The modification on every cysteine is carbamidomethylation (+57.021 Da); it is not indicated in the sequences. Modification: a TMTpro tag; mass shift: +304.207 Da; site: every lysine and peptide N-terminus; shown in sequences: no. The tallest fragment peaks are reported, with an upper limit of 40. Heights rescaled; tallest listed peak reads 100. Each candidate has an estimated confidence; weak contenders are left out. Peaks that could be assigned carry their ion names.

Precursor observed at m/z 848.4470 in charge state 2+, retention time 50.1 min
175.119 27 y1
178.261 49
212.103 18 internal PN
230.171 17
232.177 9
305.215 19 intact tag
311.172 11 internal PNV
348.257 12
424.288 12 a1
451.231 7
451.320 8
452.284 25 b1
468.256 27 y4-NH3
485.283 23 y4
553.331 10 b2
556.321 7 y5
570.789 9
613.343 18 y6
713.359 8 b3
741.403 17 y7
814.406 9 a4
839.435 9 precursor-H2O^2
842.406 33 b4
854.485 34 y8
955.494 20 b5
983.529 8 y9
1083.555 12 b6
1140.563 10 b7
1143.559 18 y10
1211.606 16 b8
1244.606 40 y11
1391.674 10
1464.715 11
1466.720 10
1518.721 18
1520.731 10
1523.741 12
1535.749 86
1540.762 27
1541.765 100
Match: FTCEIQGAPNVR
Posterior probability: 99%
PTMs: only the fixed ones
Chemical formula: C67[13C]7H119N19[15N]2O22S
Precursor error: +3.5 ppm
Share of listed intensity explained: 52%
Bonds covered: 9 of 11
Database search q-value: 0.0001
Protein match: Titin (Ttn, A2ASS6)
Location: 4363-4374
Species: Mus musculus
Measured neutral mass: 1694.879 Da
Residues whose order the peaks leave open: P9-V11

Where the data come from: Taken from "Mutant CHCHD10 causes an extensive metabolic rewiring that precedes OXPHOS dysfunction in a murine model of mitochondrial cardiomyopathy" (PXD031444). Species: Mus musculus. Recorded for this sample: material: heart. The digestion used trypsin. Acquisition: HCD on Orbitrap Fusion Lumos.